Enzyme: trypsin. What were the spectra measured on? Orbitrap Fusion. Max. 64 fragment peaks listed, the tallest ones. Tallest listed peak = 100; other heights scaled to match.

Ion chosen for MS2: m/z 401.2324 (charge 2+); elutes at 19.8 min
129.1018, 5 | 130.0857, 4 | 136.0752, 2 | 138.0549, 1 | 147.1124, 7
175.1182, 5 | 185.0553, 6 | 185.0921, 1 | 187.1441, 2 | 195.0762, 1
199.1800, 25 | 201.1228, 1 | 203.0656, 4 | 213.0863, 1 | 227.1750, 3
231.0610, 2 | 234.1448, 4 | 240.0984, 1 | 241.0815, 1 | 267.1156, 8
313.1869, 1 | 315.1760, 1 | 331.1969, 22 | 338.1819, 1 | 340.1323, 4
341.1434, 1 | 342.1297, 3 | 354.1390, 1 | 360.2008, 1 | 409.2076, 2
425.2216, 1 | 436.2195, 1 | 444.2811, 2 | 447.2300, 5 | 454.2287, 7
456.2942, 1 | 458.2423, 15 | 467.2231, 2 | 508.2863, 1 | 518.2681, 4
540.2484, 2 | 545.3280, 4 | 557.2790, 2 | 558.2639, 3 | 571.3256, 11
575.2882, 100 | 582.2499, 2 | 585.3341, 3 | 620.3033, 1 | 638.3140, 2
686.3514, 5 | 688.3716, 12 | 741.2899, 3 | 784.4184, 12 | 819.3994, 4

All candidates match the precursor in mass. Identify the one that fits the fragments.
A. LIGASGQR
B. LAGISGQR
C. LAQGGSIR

Answer: A, LIGASGQR.

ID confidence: 99%
Interpreted peaks: 575.2882 y6, 199.1800 a2, 688.3716 y7, 447.2300 y4, 175.1182 y1, 518.2681 y5, 227.1750 b2, 558.2639 y6-17, 557.2790 y6-18, 360.2008 y3